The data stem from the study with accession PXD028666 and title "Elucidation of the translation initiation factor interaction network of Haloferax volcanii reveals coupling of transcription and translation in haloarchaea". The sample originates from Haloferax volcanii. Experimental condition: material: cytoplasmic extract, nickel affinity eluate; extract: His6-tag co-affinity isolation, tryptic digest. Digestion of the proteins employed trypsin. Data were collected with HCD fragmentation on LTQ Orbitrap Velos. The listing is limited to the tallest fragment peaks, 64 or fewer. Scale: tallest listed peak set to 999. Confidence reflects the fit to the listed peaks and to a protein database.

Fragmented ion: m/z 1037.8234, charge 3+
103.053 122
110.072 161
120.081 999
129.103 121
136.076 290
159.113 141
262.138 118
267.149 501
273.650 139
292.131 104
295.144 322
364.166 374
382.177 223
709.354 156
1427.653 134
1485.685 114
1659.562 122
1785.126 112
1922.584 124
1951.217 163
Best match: FFSVYQGFGGAEEHKGEFANTVAQFTDK
Reliability: 0.60
Precursor neutral mass: 3110.448 Da
Ions assigned:
103.053 122 n/a
110.072 161 H immonium
120.081 999 F immonium
129.103 121 y1-H2O
136.076 290 Y immonium
159.113 141 n/a
262.138 118 y2
267.149 501 a2
273.650 139 n/a
292.131 104 internal YQ
295.144 322 b2
364.166 374 b3-H2O
382.177 223 b3
709.354 156 y6
1427.653 134 y13
1485.685 114 n/a
1659.562 122 n/a
1785.126 112 n/a
1922.584 124 n/a
1951.217 163 n/a